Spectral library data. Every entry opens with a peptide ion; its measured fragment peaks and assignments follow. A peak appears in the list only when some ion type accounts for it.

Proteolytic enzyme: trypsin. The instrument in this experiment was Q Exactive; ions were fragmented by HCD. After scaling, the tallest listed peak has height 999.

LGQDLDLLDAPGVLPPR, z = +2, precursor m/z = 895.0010
143.118 106 a2
171.113 81 b2
175.119 324 y1
183.149 92 LP-CO internal
201.124 187 DL-CO internal
211.145 81 LP internal
229.118 168 DL internal
244.093 108 QD internal
254.150 158 PGV internal
299.172 154 b3
301.115 188 GQD internal
342.204 111 LDL internal
344.146 94 DLD internal
369.225 999 y3
414.198 343 b4
457.230 112 DLDL internal
499.290 131 a5
527.288 107 b5
624.300 157 b6-H2O
642.309 240 b6
735.453 761 y7
806.490 671 y8
868.478 107 b8
886.484 118 parent-NH3(2+)
921.517 916 y9
983.508 92 b9
1034.603 613 y10
1054.544 98 b10
1147.685 366 y11
1262.712 521 y12
1375.799 129 y13
1490.824 145 y14
Assignment confidence: 0.99

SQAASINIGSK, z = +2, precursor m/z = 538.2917
86.097 15 immonium L/I
129.103 36 y1-H2O
130.086 11 y1-NH3
147.113 27 y1
188.103 66 a2
198.088 41 b2-H2O
199.071 137 b2-NH3
216.098 999 b2
234.145 16 y2
270.108 76 b3-NH3
287.135 365 b3
291.167 112 y3
315.167 12 SIN internal
330.179 12 a4
341.146 41 b4-NH3
358.172 43 b4
395.227 11 y8(2+)
404.250 74 y4
485.770 70 y10-H2O(2+)
501.264 10 y5-NH3
518.294 139 y5
529.777 14 parent-NH3(2+)
631.377 108 y6
718.409 325 y7
789.446 396 y8
842.473 29 y9-H2O
860.483 895 y9
971.521 65 y10-NH3
Assignment confidence: 0.99

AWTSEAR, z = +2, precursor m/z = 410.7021
60.045 13 immonium S
74.061 40 immonium T
84.045 61 immonium E-H2O
158.093 13 y1-NH3
159.092 136 immonium W
175.119 124 y1
229.131 17 y2-NH3
230.129 455 a2
231.619 12 y4(2+)
246.156 214 y2
258.124 413 b2
273.138 119 y5-H2O(2+)
366.178 35 y6-H2O(2+)
366.669 77 y6-NH3(2+)
375.200 91 y3
401.696 49 parent-H2O(2+)
462.231 267 y4
545.268 50 y5-H2O
563.279 999 y5
749.364 13 y6
Assignment confidence: 0.99